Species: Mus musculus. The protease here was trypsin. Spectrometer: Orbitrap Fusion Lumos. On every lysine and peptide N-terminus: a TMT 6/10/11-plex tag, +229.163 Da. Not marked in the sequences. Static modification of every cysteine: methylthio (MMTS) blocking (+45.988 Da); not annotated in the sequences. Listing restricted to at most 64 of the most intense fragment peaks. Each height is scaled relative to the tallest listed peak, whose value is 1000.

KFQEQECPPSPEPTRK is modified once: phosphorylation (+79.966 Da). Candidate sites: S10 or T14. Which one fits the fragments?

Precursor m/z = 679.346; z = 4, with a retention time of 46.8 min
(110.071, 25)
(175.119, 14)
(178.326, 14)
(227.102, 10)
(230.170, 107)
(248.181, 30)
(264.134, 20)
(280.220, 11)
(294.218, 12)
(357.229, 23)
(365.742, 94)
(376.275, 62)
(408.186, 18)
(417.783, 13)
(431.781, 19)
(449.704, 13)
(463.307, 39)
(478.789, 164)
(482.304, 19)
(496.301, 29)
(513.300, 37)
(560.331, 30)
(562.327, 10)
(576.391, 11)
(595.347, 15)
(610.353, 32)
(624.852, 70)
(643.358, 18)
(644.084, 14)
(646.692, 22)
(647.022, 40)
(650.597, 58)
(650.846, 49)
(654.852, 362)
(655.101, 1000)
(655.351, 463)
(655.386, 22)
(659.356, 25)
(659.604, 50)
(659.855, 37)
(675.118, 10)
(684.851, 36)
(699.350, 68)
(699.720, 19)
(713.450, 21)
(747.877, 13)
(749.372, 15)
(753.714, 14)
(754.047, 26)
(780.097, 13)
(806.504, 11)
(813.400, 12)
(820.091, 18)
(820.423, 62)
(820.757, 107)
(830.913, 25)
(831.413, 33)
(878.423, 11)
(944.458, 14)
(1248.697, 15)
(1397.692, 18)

The peptide is KFQEQECPPS[+79.9663]PEPTRK; the site is S10. There is a fit between y4(2+) at 365.742 and y6(2+) at 478.789 and S10, and none between y4(2+) at 365.742 and y6(2+) at 478.789 and T14.

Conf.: 0.99
Annotation: intact tag (230.170), b1(2+) (294.218), y4-17(2+) (357.229), y4(2+) (365.742), y1 (376.275), b3(2+) (431.781), y6(2+) (478.789), b4(2+) (496.301), y7-98(2+) (513.300), b5(2+) (560.331), y9-98(2+) (610.353), b6(2+) (624.852), precursor-98(4+) (654.852), precursor-98(4+) isotope (655.101), precursor-98(4+) 2nd isotope (655.351), y10-98(2+) (684.851), b7(2+) (699.350), y4-17 (713.450), b8(2+) (747.877), y11-98(2+) (749.372), y12-98(2+) (813.400), b10-98(2+) (830.913), b10-98(2+) isotope (831.413), b6 (1248.697), b7 (1397.692)